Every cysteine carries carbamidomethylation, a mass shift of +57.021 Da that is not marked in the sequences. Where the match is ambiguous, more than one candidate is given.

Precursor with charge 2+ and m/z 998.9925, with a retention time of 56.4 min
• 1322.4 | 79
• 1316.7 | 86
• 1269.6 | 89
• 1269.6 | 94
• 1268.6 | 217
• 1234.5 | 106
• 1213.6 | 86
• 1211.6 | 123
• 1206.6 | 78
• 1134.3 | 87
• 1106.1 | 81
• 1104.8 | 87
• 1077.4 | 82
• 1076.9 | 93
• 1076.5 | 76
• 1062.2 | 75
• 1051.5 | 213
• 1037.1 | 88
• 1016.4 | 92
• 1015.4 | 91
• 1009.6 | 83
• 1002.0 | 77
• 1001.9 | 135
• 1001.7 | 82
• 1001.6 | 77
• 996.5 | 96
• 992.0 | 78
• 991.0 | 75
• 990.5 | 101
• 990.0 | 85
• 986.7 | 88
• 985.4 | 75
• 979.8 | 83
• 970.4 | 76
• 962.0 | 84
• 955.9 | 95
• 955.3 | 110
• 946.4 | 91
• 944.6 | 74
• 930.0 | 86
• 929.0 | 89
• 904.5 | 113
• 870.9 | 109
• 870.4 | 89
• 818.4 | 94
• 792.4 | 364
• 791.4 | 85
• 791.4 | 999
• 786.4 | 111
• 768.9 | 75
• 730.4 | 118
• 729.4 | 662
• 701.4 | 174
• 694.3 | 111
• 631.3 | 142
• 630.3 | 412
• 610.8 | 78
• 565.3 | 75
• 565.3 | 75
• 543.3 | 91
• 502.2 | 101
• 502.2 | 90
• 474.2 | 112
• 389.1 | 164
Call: WAMLGAVGCFLPEYLNR, high
Precursor mass error: +0.3 ppm; Bond coverage: 11 of 16; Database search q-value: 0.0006
Peak assignments:
- 791.4: y6
- 729.4: b7
- 630.3: b6
- 1268.6: y10
- 1051.5: y8
- 701.4: a7
- 389.1: b3
- 631.3: b6 isotope
- 1211.6: y9
- 730.4: b7 isotope
- 904.5: y7
- 474.2: a4
- 694.3: y5
- 786.4: b8
- 502.2: b4
- 1269.6: y10 isotope
- 946.4: b9
- 870.4: y15 2+
- 990.0: prec-H2O 2+
- 1206.6: b11
- 1076.5: b10-NH3
- 565.3: y4

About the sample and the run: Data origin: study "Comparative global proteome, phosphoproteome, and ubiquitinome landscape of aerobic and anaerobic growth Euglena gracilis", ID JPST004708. Source species: Euglena gracilis. Sample conditions: strain: NIES-48; material: cells; treatment: anaerobic (sealed, dark, no shaking, 2 days); medium: nitrogen-free modified Cramer-Myers medium pH 3.5; extract: K-epsilon-GG ubiquitin remnant peptide enrichment; method: timsTOF HT, 60 min gradient, DDA. The digest was prepared with trypsin. The fragment scans are low resolution (about ±0.5 m/z).